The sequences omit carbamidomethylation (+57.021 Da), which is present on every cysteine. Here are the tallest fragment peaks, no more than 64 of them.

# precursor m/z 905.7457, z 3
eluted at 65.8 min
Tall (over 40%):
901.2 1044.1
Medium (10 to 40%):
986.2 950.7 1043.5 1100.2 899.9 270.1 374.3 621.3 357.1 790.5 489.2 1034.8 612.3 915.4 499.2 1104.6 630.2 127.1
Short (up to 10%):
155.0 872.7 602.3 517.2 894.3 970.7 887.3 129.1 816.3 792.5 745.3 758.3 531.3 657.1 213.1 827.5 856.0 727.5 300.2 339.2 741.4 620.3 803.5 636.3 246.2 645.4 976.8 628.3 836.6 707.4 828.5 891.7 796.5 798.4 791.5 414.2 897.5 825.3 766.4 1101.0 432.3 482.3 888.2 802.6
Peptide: GPDSCIDAVGCEAAAHGAADAVMDKVK [99%]
Error: +2.0 ppm | Share of listed intensity explained: 65% | Bond coverage: 18 of 26 | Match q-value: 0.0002 | From protein: Glutathione-dependent formaldehyde dehydrogenase (HKX05_19815, A0A7Y7QYK4) | Protein positions: 253-279 | Precursor neutral mass: 2714.215 Da
Fragment assignments: a2 127.1 | y1-H2O 129.1 | b2 155.0 | y2 246.2 | b3 270.1 | b4-H2O 339.2 | b4 357.1 | y3 374.3 | y4 489.2 | b5-H2O 499.2 | b5 517.2 | y5-H2O 602.3 | b6-H2O 612.3 | y5 620.3 | y12++ 621.3 | b6 630.2 | y13++ 657.1 | b7 745.3 | y7 790.5 | y7 iso1 791.5 | y16++ 792.5 | b8-H2O 798.4 | b8 816.3 | y17++ 872.7 | precursor-H2O+++ 899.9 | y18++ 901.2 | b9 915.4 | y19++ 950.7 | y20++ 986.2 | y21++ 1043.5 | y22++ 1100.2 | y11 1104.6

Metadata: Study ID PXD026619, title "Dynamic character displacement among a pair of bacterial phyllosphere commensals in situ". The study covers Rhizobium sp. Leaf68 and Sphingomonas sp. Leaf257. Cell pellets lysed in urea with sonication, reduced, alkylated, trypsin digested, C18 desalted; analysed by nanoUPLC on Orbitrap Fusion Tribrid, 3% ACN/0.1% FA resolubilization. Proteins were subjected to digestion with trypsin. Fragmentation by HCD; spectra measured on Orbitrap Fusion. Expect fragment mass errors of up to 0.5 m/z.